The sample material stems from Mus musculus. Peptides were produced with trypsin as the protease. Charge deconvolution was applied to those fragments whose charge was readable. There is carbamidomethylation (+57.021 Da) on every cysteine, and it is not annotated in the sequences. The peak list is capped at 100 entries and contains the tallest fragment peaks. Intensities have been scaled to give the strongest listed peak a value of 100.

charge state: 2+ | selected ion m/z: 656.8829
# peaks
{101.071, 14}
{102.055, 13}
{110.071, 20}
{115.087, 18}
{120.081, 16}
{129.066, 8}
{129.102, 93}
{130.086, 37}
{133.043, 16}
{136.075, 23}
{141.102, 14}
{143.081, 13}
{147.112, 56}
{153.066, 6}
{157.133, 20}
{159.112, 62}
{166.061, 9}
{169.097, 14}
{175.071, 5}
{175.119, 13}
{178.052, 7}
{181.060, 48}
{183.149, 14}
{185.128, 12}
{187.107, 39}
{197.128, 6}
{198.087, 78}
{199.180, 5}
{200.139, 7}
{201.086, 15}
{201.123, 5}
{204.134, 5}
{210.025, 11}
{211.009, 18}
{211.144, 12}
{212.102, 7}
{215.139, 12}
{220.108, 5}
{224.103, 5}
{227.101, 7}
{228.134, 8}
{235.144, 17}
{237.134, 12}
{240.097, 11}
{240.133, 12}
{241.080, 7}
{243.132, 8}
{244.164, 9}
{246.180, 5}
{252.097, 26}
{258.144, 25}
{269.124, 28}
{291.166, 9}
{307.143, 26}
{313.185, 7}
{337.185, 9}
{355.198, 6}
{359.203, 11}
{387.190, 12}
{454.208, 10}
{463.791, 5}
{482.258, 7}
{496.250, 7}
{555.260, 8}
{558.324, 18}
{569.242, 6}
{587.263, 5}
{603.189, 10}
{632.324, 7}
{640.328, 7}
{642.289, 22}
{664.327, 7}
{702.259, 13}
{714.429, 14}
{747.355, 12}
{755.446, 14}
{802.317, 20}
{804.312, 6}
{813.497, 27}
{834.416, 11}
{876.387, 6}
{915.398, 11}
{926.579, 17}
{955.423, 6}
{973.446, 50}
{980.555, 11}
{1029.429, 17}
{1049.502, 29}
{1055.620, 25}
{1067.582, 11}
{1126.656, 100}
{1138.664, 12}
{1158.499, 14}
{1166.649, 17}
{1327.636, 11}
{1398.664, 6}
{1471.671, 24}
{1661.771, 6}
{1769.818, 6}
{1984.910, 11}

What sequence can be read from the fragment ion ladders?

In neutral form, the 2+ precursor at m/z 656.8829 has a mass of 1311.751 Da.

y ladder from the C-terminus, baseline water + proton = 19.018:
y1 147.112: +128.094 = K
y2 246.180: +99.068 = V
y 558.324: +312.144 = residues not identified by this step
y 714.429: +156.105 = R
y 813.497: +99.068 = V
y 926.579: +113.082 = L/I
y 1055.620: +129.041 = E
y 1126.656: +71.036 = A
From the end of the y ladder to the whole peptide (MH+): 186.10 = a gap consistent with S + V

The b-ion series, read from the N-terminus, with a start of 1.007 (one proton):
b2 187.107: +186.100 = a gap consistent with S + V
b3 258.144: +71.037 = A
b4 387.190: +129.046 = E
b 755.446: +368.256 = residues not identified by this step
b 980.555: +225.109 = a gap consistent with P + Q
b 1067.582: +87.027 = S
b 1166.649: +99.067 = V
Remainder from the last b ion to MH+ minus water: 128.10 = K

Sequence with mass gaps: [186.100 Da]AELVR[225.109 Da]SVK. Any L could be I.

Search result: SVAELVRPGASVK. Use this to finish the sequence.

186.100: SV, 186.100 by calculation
225.109: PGA, 225.111 by calculation
Calculated mass 1311.751 Da; observed 1311.751 Da.

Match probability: 0.99
Interpreted peaks: 147.112 = y1 +K; 246.180 = y2 +V; 558.324 = y6; 714.429 = y7 +R; 813.497 = y8 +V; 926.579 = y9 +L; 463.791 = y9++; 1055.620 = y10 +E; 1126.656 = y11 +A; 187.107 = b2 +SV; 258.144 = b3 +A; 387.190 = b4 +E; 755.446 = b7 +LVR; 980.555 = b10 +PGA; 1067.582 = b11 +S; 1166.649 = b12 +V; 129.102 = y1-H2O; 130.086 = y1-NH3; 169.097 = b2-H2O; 240.133 = b3-H2O; 482.258 = b5-H2O; 159.112 = a2; 1138.664 = a12; 102.055 = immonium E